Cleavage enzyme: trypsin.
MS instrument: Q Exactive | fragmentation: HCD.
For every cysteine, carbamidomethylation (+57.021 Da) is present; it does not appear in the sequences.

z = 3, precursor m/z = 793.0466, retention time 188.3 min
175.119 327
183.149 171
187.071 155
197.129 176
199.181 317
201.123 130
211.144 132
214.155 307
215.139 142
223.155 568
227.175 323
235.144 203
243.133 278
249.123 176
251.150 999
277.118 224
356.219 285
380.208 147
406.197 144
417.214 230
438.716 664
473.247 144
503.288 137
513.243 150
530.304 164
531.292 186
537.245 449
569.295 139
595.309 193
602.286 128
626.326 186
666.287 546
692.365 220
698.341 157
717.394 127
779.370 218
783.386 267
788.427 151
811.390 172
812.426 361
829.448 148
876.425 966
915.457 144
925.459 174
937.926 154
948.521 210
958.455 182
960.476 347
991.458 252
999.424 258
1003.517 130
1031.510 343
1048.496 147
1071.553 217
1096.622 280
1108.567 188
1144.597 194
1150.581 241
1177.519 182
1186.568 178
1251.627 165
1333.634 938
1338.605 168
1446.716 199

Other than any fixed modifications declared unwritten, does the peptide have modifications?
Yes, oxidation on M19.

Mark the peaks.
175.119 [y1 +R], 537.245 [y4 +SM(ox)Q], 666.287 [y5 +E], 779.370 [y6 +L], 876.425 [y7 +P], 438.716 [y7++], 991.458 [y8 +D], 1177.519 [y10 +GE], 937.926 [y17++], 227.175 [b2 +LL], 356.219 [b3 +E], 503.288 [b4 +F], 829.448 [b8], 473.247 [y4-CH4SO], 602.286 [y5-CH4SO], 812.426 [y7-CH4SO], 199.181 [a2], 569.295 [internal PAGTLE]

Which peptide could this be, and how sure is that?
LLEFPAGTLEEGEDPLESM(ox)QR (99%)

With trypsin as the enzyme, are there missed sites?
No site was missed.

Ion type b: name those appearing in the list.
b2, b3, b4 and b8.

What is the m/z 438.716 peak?
The ion y7++ gives the peak at m/z 438.716; it corresponds to the last 7 residues (PLESMQR), charge 2+.